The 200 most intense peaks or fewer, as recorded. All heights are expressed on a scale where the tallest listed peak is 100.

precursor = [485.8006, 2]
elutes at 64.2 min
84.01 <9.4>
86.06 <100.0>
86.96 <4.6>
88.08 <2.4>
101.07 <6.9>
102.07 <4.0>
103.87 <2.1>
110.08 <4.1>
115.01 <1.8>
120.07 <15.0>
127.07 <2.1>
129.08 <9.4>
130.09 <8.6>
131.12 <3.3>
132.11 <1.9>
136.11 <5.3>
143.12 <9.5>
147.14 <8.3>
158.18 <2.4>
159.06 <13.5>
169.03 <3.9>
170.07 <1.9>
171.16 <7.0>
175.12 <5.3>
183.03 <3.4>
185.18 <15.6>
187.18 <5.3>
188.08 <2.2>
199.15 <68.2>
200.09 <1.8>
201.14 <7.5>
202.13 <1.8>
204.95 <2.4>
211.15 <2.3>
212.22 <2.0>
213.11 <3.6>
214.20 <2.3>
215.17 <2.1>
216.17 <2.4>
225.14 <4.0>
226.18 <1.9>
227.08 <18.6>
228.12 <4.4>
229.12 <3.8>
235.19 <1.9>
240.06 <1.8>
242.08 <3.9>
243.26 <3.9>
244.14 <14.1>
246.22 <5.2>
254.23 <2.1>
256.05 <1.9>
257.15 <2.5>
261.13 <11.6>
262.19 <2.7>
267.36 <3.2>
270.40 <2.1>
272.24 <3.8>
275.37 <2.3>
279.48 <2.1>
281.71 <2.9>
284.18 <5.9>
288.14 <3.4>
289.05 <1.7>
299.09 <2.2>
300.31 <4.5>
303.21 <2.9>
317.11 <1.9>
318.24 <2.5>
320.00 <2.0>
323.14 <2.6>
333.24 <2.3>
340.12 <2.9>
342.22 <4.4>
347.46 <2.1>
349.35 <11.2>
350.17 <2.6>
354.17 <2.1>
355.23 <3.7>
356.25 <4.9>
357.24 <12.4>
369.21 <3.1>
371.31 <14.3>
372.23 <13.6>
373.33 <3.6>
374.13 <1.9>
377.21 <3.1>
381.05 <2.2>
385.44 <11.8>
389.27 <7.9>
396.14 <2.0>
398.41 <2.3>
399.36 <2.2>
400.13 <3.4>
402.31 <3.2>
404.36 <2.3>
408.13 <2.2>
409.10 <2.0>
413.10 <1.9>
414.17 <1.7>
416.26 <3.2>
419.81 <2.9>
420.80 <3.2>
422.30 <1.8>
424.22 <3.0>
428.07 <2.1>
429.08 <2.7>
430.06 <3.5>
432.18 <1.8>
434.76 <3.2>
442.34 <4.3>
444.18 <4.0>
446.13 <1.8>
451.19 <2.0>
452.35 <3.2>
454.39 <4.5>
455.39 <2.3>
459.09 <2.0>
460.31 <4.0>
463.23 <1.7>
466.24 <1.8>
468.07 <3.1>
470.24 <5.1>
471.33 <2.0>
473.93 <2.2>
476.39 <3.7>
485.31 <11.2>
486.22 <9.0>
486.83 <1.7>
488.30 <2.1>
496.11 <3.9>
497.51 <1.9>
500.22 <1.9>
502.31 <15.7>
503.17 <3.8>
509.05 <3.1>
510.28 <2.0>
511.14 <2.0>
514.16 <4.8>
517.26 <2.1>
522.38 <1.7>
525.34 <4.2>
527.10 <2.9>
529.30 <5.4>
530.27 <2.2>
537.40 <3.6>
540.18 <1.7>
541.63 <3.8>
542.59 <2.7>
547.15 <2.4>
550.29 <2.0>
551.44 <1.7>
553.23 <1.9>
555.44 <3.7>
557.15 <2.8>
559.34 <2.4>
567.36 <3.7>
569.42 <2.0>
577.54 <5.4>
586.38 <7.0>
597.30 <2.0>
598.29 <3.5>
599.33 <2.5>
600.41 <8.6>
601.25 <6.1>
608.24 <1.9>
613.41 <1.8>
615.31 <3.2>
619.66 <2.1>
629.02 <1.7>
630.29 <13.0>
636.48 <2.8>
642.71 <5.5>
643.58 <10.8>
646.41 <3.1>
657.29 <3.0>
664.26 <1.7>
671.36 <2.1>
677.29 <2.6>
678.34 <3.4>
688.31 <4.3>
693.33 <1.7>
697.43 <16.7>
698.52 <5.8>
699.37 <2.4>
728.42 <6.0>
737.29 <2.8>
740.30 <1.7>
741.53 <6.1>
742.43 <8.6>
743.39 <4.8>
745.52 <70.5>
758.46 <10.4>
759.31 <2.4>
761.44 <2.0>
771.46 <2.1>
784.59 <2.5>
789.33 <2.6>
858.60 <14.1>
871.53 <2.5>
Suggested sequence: LEQAVLAVK - 0.98
PTMs: none
Chemical formula: C44H79N11O13
Precursor mass error: +0.8 ppm
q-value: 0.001
Organism: Homo sapiens
Order not fixed by the main ion series: L1-Q3, A4-A7
Labelled peaks:
129.08 → y1-H2O
147.14 → y1
225.14 → b2-H2O
246.22 → y2
354.17 → b3-NH3
371.31 → b3
600.41 → y6
697.43 → a7

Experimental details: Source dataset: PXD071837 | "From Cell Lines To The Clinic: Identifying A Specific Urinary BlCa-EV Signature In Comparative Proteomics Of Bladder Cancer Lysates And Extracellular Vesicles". Source organism: Homo sapiens. The proteins were cleaved with trypsin. Acquisition: HCD on Orbitrap Eclipse. MS2 resolution: low (0.5 m/z tolerance).